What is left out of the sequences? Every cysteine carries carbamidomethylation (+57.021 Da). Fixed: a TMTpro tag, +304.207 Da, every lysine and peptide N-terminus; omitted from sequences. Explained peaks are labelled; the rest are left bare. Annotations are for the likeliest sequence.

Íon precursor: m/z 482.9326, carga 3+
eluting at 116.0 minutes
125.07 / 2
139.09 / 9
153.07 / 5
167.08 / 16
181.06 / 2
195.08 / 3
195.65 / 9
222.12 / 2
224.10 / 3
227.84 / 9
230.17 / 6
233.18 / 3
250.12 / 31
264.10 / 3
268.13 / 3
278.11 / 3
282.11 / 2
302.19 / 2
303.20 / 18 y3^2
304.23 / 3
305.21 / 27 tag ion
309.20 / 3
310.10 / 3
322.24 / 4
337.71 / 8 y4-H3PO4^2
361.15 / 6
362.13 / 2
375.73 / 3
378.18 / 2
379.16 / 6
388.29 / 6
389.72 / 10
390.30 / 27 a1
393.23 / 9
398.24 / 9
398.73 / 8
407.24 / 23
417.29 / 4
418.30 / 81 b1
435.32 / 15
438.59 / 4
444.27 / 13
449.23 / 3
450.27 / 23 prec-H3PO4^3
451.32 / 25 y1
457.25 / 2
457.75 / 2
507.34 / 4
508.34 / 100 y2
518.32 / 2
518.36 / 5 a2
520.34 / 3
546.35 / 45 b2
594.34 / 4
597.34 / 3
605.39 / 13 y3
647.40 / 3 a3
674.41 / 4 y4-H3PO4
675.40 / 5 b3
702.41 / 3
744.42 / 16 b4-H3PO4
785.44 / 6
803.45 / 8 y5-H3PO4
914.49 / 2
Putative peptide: IQES[Phospho]PGK (confidence 99%)
Calculated monoisotopic mass: 1445.7776 Da
Mass error: -1.2 ppm
Explained intensity: 59%
Bond coverage: 6 of 6
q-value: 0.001
Neutral mass: 1445.776 Da

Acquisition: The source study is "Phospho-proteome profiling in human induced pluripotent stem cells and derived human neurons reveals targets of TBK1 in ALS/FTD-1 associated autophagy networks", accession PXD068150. The sample under study is from Homo sapiens. Conditions of this sample: method: TMTpro 18-plex, Orbitrap HCD MS2. The sample was digested using trypsin. Fragmentation was done with HCD.